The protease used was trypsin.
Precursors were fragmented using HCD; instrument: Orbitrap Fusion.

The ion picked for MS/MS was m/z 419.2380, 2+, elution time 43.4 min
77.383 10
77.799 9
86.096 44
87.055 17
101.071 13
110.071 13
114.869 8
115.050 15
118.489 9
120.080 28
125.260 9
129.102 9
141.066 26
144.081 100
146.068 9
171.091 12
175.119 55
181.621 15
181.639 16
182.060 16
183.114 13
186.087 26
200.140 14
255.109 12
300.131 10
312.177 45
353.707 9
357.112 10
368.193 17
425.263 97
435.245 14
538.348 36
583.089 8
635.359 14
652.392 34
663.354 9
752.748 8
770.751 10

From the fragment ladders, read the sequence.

The precursor sits at m/z 419.2380 with charge 2+, so the neutral mass is 836.461 Da.

y series, C-terminal end first, starting from the mass of water plus a proton (19.018):
y1 175.119: +156.101 = R
y2 312.177: +137.058 = H
y3 425.263: +113.086 = L/I
y4 538.348: +113.085 = L/I
y5 652.392: +114.044 = N
The gap from the last y ion to the whole peptide (MH+) is 185.08, which corresponds to a mass that would fit A + N, or G + Q

Stepping through the b ions from the N-terminus, beginning from a proton (1.007):
b2 186.087: +185.080 = a mass that would fit A + N, or G + Q
b3 300.131: +114.044 = N
b(n) 663.354: +363.223 = a gap (residues unknown)
MH+ less water exceeds the last b ion by 156.10, corresponding to R

So far the sequence reads [185.080]NLLHR, with masses in place of the unread parts. Any L could be I.

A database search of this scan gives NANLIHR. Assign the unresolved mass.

Gap 185.080 -> NA (185.080)
Peptide mass: 836.462 Da (calculated).

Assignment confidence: almost certain
Peak labels:
425.263: y3
175.119: y1
312.177: y2
86.096: imm. L/I
538.348: y4
652.392: y5
186.087: b2
87.055: a1
635.359: y5-17
110.071: imm. H
300.131: b3
663.354: b6
353.707: y6-17(2+)